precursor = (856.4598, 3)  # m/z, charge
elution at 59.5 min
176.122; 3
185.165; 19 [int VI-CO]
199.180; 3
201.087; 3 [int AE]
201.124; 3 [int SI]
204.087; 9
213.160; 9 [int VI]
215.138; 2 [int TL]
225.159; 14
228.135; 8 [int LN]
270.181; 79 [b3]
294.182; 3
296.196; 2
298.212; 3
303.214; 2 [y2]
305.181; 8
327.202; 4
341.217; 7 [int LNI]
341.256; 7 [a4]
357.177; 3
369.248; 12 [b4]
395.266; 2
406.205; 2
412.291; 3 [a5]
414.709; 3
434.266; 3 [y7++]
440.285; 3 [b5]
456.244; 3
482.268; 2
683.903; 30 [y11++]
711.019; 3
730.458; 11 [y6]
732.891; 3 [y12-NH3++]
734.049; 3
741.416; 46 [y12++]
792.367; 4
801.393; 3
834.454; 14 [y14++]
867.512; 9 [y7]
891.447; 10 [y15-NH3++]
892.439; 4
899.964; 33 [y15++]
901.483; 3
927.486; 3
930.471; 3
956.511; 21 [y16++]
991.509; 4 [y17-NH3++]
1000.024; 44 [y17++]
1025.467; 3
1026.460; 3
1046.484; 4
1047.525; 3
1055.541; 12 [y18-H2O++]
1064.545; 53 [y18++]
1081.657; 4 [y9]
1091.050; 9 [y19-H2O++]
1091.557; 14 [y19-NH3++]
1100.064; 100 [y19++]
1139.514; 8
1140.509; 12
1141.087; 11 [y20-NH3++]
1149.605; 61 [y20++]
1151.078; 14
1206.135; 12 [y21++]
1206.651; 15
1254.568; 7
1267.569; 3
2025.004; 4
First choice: GVIVAESIMADDRETLHSLNIKR
How sure: confident, 99%
Other possibilities: none in contention
Modified residues: none | Molecular formula: C109H187N33O36S | Intensity explained: 80% | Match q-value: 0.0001 | Organism: Dreissena polymorpha | Neutral mass: 2566.358 Da

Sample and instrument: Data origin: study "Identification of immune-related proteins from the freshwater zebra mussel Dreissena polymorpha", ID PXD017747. Organism(s): Dreissena polymorpha. Peptides were generated by digestion with trypsin. Data acquired on Q Exactive HF.